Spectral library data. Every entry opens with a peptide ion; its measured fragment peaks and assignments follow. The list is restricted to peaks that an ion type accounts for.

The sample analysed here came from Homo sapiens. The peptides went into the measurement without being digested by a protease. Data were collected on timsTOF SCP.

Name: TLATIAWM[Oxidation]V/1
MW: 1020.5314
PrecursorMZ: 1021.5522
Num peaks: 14
265.13 24 y2
286.18 42 b3
357.21 19 internal ATIA
369.22 96 b4-H2O
387.22 61 b4
405.16 54 internal AWM[Oxidation]
451.20 57 y3
482.30 100 b5-H2O
500.31 38 b5
522.24 27 y4
543.36 21 a6
553.34 62 b6-H2O
571.34 40 b6
635.33 24 y5
Confidence: firm, 99%

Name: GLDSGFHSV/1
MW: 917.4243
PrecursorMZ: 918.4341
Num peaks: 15
324.17 5 y3-H2O
342.18 53 y3
429.19 14 internal SGFH
489.24 14 y4
549.27 10 a6
577.27 5 b6
633.30 52 y6
686.33 12 a7
696.31 13 b7-H2O
714.32 100 b7
748.32 11 y7
773.35 9 a8
783.35 3 b8-H2O
801.35 33 b8
900.43 57 prec-H2O
Confidence: good, 95%